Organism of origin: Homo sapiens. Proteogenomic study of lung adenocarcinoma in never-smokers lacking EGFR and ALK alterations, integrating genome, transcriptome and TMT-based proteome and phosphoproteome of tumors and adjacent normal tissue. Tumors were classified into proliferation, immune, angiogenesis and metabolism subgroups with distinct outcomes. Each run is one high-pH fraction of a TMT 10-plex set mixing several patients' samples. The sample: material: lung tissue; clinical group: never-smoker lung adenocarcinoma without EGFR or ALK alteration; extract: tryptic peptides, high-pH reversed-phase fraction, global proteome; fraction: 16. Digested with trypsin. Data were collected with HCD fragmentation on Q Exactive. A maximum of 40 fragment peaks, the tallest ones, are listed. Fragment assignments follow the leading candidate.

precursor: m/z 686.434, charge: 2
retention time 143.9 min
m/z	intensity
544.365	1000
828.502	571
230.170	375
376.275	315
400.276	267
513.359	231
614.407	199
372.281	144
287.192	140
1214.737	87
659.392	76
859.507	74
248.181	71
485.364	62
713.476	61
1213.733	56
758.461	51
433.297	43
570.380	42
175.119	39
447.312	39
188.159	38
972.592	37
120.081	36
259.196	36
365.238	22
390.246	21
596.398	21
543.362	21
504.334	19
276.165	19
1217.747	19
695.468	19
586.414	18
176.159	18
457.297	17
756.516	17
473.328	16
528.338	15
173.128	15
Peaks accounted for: 230.170: whole tag, 259.196: a(1), 287.192: b(1), 372.281: a(2), 376.275: y(1), 400.276: b(2), 447.312: y(2), 485.364: a(3), 513.359: b(3), 544.365: y(3), 586.414: a(4), 596.398: b(4)-H2O, 614.407: b(4), 659.392: y(4), 695.468: b(5)-H2O, 713.476: b(5), 758.461: y(5), 828.502: b(6), 859.507: y(6), 972.592: y(7)
Peptide call: (tmt)-GLLTVDPAK(tmt) [99%]
Modified residues: a TMT 6/10/11-plex tag on the N-terminus and a TMT 6/10/11-plex tag on K9; Formula: C57[13C]8H112N12[15N]2O17; Monoisotopic mass: 1370.8539 Da; Protein: Ribosomal protein S6 kinase alpha-4 (RPS6KA4, O75676); Position in protein: 653-661; Order taken from the database: none